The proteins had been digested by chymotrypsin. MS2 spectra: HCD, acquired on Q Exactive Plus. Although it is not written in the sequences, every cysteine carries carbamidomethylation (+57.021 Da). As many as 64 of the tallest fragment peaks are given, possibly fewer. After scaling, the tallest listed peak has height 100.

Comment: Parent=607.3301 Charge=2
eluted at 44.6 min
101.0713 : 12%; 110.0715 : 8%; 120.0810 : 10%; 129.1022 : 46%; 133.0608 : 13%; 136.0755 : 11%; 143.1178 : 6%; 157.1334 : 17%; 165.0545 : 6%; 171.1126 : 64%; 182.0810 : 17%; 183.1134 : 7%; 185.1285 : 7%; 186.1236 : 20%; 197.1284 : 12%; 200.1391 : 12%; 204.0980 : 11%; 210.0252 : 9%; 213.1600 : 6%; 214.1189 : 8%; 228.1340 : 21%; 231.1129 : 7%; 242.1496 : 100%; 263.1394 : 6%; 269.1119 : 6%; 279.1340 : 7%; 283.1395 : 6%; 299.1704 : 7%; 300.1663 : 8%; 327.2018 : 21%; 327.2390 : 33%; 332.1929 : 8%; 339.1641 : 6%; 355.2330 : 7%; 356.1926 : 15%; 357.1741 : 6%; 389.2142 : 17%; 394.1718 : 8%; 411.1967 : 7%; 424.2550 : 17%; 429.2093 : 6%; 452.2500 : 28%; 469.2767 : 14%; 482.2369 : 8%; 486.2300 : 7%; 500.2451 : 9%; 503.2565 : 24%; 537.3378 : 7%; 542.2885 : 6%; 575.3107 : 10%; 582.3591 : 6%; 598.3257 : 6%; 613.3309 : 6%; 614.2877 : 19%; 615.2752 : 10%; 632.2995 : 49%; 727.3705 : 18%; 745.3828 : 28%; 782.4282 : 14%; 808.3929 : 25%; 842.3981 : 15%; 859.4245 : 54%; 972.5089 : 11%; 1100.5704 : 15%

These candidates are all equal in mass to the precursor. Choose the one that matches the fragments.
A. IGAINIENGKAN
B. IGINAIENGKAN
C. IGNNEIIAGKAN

It's A: IGAINIENGKAN.

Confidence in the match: 0.99
Fragment assignments:
133.0608	y1+
204.0980	y2+
332.1929	y3+
389.2142	y4+
503.2565	y5+
632.2995	y6+
745.3828	y7+
859.4245	y8+
972.5089	y9+
1100.5704	y11+
171.1126	b2+
242.1496	b3+
355.2330	b4+
469.2767	b5+
582.3591	b6+
486.2300	y5-NH3+
614.2877	y6-H2O+
615.2752	y6-NH3+
727.3705	y7-H2O+
842.3981	y8-NH3+
452.2500	b5-NH3+
143.1178	a2+
327.2390	a4+
598.3257	prec-H2O++
157.1334	internal AI-CO
185.1285	internal AI
186.1236	internal GK
200.1391	internal KA
228.1340	internal IN
299.1704	internal AIN
300.1663	internal NGK
339.1641	internal NIE-H2O
356.1926	internal GAIN
357.1741	internal NIE
429.2093	internal ENGK